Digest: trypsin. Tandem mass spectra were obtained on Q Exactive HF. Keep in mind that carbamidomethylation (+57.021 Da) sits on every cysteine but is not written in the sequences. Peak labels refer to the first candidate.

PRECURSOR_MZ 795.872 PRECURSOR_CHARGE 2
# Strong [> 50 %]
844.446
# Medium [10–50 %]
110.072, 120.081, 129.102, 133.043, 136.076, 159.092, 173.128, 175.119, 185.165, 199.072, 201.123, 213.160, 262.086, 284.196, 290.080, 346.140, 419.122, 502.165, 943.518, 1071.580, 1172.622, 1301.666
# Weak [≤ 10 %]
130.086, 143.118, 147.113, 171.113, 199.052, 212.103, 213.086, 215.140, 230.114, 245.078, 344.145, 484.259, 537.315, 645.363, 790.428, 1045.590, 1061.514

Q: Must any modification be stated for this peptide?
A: No modification to report.

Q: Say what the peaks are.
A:
- 175.119: y(1)
- 844.446: y(6)
- 943.518: y(7)
- 1071.580: y(8)
- 1172.622: y(9)
- 1301.666: y(10)
- 290.080: b(2)
- 419.122: b(3)
- 502.165: b(4)-H2O
- 133.043: a(1)
- 262.086: a(2)
- 212.103: int. TQ-H2O
- 230.114: int. TQ
- 484.259: int. PSWL
- 159.092: immonium W

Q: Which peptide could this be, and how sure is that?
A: CEETQVPSWLWR (0.99)

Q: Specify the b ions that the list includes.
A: b2 and b3.

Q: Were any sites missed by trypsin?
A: No missed sites.

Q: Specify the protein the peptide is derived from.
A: Vitamin B12-dependent ribonucleotide reductase (SAMN04488557_1937, A0A1I7NFM8, Hyphomicrobium facile), residues 72 to 83; it is shared, with other genes numbering 1.